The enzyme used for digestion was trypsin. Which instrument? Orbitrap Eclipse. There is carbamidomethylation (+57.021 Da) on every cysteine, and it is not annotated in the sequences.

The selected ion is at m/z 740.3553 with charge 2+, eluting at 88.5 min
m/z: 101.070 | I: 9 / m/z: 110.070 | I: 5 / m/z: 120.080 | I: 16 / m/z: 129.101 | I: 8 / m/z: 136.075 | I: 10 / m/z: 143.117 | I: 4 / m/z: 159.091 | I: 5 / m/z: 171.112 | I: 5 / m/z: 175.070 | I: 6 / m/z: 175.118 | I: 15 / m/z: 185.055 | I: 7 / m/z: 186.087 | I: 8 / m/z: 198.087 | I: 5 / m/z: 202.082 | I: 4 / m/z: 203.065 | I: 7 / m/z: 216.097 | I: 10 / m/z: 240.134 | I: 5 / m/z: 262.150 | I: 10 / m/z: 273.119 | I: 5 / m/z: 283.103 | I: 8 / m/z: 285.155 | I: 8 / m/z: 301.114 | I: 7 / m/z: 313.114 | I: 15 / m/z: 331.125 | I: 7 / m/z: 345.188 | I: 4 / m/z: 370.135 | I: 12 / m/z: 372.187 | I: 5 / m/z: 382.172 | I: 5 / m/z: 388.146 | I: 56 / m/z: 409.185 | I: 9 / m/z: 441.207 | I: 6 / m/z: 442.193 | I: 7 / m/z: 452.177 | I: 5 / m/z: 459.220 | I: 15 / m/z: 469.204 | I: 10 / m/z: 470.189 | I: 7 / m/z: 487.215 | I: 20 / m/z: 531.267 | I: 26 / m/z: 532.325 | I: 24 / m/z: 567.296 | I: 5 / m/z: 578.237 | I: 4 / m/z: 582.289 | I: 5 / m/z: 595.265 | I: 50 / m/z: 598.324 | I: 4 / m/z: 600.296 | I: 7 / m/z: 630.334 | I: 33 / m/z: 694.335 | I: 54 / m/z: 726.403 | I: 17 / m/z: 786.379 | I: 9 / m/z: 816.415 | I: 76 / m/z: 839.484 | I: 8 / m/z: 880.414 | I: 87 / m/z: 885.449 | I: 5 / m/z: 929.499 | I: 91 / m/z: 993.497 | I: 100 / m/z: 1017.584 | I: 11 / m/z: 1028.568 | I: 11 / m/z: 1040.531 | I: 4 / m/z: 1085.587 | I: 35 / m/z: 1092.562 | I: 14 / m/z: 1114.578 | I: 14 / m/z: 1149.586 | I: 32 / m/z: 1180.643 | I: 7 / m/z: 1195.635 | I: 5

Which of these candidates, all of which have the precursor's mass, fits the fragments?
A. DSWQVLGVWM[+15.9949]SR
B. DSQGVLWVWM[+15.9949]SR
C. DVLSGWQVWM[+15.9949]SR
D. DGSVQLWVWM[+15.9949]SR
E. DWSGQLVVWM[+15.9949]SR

The answer is B.

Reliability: 0.99
Explained peaks: 101.07 = Q immonium | 159.09 = W immonium | 175.07 = a2 | 175.12 = y1 | 185.06 = b2-H2O | 186.09 = int. QG | 198.09 = int. SQ-H2O | 203.07 = b2 | 216.10 = int. SQ | 262.15 = y2 | 273.12 = int. SQG | 285.16 = int. QGV | 313.11 = b3-H2O | 331.13 = b3 | 345.19 = y3-CH4SO | 370.14 = b4-H2O | 372.19 = int. SQGV | 388.15 = b4 | 409.19 = y3 | 459.22 = a5 | 469.20 = b5-H2O | 470.19 = b5-NH3 | 487.22 = b5 | 531.27 = y4-CH4SO | 578.24 = y4-NH3 | 582.29 = b6-H2O | 595.27 = y4 | 600.30 = b6 | 630.33 = y5-CH4SO | 694.34 = y5 | 786.38 = b7 | 816.42 = y6-CH4SO | 880.41 = y6 | 885.45 = b8 | 929.50 = y7-CH4SO | 993.50 = y7 | 1028.57 = y8-CH4SO | 1085.59 = y9-CH4SO | 1092.56 = y8 | 1149.59 = y9